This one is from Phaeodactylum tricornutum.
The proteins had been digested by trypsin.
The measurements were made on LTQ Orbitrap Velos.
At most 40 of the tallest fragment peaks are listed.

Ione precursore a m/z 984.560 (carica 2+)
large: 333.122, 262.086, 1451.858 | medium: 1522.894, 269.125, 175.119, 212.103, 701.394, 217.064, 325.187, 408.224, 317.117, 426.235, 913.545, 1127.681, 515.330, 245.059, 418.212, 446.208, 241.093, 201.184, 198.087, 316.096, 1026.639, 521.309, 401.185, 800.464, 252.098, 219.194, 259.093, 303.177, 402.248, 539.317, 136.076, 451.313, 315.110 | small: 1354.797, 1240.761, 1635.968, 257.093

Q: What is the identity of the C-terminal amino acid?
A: Residue: arginine (R).

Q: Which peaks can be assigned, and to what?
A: y1 +R at 175.119 | y3 +GA at 303.177 | y4 +V at 402.248 | y5 +L at 515.330 | y7 +GE at 701.394 | y8 +V at 800.464 | y9 +L at 913.545 | y10 +I at 1026.639 | y11 +T at 1127.681 | y12 +L at 1240.761 | y13 +N at 1354.797 | y14 +P at 1451.858 | y15 +A at 1522.894 | y16 +I at 1635.968 | b2 +M(ox)N at 262.086 | b3 +A at 333.122 | b4 +I at 446.208 | b2-CH4SO at 198.087 | b2-NH3 at 245.059 | b3-CH4SO at 269.125 | b3-H2O at 315.110 | b3-NH3 at 316.096 | a4 at 418.212 | internal-PN at 212.103 | internal-PNL at 325.187 | internal-PNLT at 426.235 | internal-PNLTI at 539.317

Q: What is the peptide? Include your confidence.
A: M(ox)NAIAPNLTILVGELVGAR, 99%